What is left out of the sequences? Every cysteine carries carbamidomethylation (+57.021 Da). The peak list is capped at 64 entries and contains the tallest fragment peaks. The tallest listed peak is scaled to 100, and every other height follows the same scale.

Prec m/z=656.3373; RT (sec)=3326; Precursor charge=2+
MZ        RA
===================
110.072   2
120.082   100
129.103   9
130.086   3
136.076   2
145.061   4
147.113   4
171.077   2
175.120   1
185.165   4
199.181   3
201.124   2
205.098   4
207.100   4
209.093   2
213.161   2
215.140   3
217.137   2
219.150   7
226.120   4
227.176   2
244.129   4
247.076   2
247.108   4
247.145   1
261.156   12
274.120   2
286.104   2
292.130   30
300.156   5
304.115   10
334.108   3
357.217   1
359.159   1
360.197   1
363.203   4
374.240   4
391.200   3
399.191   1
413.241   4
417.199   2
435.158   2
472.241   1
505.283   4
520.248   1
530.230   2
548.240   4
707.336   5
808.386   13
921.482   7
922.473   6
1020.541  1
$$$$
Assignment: SGFVLTSDMLNK
Posterior probability: 99%
Modifications: none | Formula: C57H94N14O19S | Calculated monoisotopic mass: 1310.6540 Da | Precursor error: +4.6 ppm | Cleavages seen: 9 of 11 | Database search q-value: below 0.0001
Fragment annotation:
120.08: immonium F
129.10: y1-H2O
130.09: y1-NH3
145.06: b2
147.11: y1
185.17: int VL-CO
205.10: int GF
213.16: int VL
215.14: int LT
219.15: int FV-CO
244.13: y2-NH3
247.08: int DM
247.15: int FV
261.16: y2
274.12: b3-H2O
286.10: int TSD-H2O
292.13: b3
304.12: int TSD
334.11: int SDM
357.22: y3-NH3
363.20: a4
374.24: y3
391.20: b4
417.20: int LTSD
435.16: int TSDM
505.28: y4
707.34: y6
808.39: y7
921.48: y8
1020.54: y9

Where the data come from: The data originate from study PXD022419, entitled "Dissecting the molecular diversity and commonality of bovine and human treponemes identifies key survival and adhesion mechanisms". The sample: material: cell pellet. The protease used was trypsin. Measurements were performed with Q Exactive as the instrument.